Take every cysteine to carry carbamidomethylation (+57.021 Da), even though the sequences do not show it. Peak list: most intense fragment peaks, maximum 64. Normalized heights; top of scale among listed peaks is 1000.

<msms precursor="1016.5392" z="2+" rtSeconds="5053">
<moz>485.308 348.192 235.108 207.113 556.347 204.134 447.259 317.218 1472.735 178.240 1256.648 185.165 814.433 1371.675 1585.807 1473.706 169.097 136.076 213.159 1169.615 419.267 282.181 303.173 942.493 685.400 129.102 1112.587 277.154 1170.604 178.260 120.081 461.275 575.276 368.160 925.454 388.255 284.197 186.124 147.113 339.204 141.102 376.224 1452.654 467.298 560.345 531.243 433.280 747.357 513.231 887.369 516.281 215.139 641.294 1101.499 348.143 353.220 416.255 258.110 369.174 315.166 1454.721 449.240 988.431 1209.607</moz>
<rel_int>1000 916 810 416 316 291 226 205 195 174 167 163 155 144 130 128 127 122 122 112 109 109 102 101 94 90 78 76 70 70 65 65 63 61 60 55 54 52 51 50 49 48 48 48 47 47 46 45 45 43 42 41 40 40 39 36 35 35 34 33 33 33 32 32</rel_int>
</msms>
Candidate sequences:
1. AYLVLTDSGGLQEEAPALGK: 0.99
Molecular formula: C90H146N22O31
Matched intensity: 81%
Bonds covered: 16 of 19
Measured neutral mass: 2031.064 Da
Stretches of unproven order: A1-Y2, G10-L11
Fragment annotation: {"129.102": "y1-H2O+", "136.076": "imm Y", "141.102": "AP-CO internal", "147.113": "y1+", "169.097": "AP internal", "185.165": "LV-CO internal", "186.124": "y2-H2O+", "204.134": "y2+", "207.113": "a2+", "213.159": "LV internal", "215.139": "LT internal", "235.108": "b2+", "258.110": "QE internal", "277.154": "YL internal", "282.181": "PAL internal", "315.166": "SGGL internal", "317.218": "y3+", "339.204": "PALG internal", "348.192": "b3+", "353.220": "APAL internal", "376.224": "YLV internal", "388.255": "y4+", "419.267": "a4+", "447.259": "b4+", "485.308": "y5+", "556.347": "y6+", "560.345": "b5+", "814.433": "y8+", "925.454": "y9-NH3+", "942.493": "y9+", "1112.587": "y11+", "1169.615": "y12+", "1256.648": "y13+", "1371.675": "y14+", "1454.721": "y15-H2O+", "1472.735": "y15+", "1585.807": "y16+"}

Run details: Sample: Moorella thermoacetica ATCC 39073. Proteomics of the Moorella thermoacetica-CdS photosynthetic biohybrid system, aiming to clarify electron transport, CO2 fixation and energy production. Experimental condition: strain: ATCC 39073. The protein sample was treated with trypsin for digestion. Acquisition: HCD on Orbitrap Fusion Lumos.